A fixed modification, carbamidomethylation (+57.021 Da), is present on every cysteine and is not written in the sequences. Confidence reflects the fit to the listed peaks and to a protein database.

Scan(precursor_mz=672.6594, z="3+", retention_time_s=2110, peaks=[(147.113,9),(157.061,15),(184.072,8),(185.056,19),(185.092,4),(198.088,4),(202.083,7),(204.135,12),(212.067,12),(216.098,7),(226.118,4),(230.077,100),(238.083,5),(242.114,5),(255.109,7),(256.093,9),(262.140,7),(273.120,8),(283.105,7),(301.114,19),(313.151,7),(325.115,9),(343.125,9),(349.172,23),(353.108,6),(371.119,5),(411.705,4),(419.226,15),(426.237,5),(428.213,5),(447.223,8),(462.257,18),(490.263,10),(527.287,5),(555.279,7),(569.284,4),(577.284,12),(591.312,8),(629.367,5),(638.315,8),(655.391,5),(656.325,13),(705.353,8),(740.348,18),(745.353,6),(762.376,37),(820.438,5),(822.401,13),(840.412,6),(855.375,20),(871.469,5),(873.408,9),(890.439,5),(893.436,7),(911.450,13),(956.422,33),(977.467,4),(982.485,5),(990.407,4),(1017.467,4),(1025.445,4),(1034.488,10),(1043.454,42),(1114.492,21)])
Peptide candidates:
1. SPGALETPSAAGSQGNTASQGK (0.99)
Modifications: none | Calculated monoisotopic mass: 2014.9556 Da | Precursor mass error: +0.4 ppm | Matched intensity: 36% | Bond coverage: 18 of 21 | Organism: Homo sapiens | Measured neutral mass: 2014.956 Da
Peak annotations:
m/z 147.113: y1 +K
m/z 204.135: y2 +G
m/z 419.226: y4 +SQ
m/z 490.263: y5 +A
m/z 591.312: y6 +T
m/z 705.353: y7 +N
m/z 762.376: y8 +G
m/z 890.439: y9 +Q
m/z 977.467: y10 +S
m/z 1034.488: y11 +G
m/z 185.092: b2 +SP
m/z 242.114: b3 +G
m/z 313.151: b4 +A
m/z 426.237: b5 +L
m/z 555.279: b6 +E
m/z 656.325: b7 +T
m/z 840.412: b9 +PS
m/z 911.450: b10 +A
m/z 982.485: b11 +A
m/z 745.353: y8-NH3
m/z 873.408: y9-NH3
m/z 1017.467: y11-NH3
m/z 638.315: b7-H2O
m/z 822.401: b9-H2O
m/z 893.436: b10-H2O
m/z 527.287: a6
m/z 198.088: int(AGS-H2O)
m/z 216.098: int(AGS)
m/z 226.118: int(PGA)
m/z 255.109: int(GSQ-H2O)
m/z 273.120: int(GSQ)

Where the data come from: The sample was obtained from Homo sapiens. Conditions of this sample: time: 7 h; method: label-free. The digest was prepared with trypsin. The experiment used HCD for fragmentation.